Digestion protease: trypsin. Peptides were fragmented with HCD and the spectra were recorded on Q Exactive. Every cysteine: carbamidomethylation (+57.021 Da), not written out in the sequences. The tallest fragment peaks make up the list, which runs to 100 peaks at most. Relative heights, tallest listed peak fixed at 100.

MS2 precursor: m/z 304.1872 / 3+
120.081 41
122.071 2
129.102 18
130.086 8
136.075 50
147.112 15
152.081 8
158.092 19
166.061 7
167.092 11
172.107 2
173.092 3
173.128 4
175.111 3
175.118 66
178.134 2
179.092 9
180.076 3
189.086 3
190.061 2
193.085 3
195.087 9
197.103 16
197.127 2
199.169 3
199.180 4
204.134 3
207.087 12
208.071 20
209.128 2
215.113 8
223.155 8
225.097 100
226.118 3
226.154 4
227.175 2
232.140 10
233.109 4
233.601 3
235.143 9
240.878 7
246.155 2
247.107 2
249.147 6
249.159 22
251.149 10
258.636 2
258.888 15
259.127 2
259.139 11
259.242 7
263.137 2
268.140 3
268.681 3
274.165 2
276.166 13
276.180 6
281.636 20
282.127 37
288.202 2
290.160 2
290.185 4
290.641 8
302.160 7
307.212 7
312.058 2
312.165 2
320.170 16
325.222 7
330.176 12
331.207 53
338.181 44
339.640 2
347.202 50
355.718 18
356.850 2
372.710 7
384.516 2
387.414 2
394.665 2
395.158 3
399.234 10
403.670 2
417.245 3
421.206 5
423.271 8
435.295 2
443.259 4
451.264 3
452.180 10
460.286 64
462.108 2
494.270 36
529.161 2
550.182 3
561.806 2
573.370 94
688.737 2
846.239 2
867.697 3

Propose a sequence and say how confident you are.
LSHLIATR
Match confidence: confident, 99%

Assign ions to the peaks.
158.092 y1-NH3, 173.128 a2, 175.118 y1, 259.139 y2-NH3, 276.166 y2, 320.170 b3-H2O, 330.176 y3-NH3, 338.181 b3, 347.202 y3, 355.718 y6++, 399.234 y7++, 423.271 a4, 443.259 y4-NH3, 451.264 b4, 460.286 y4, 573.370 y5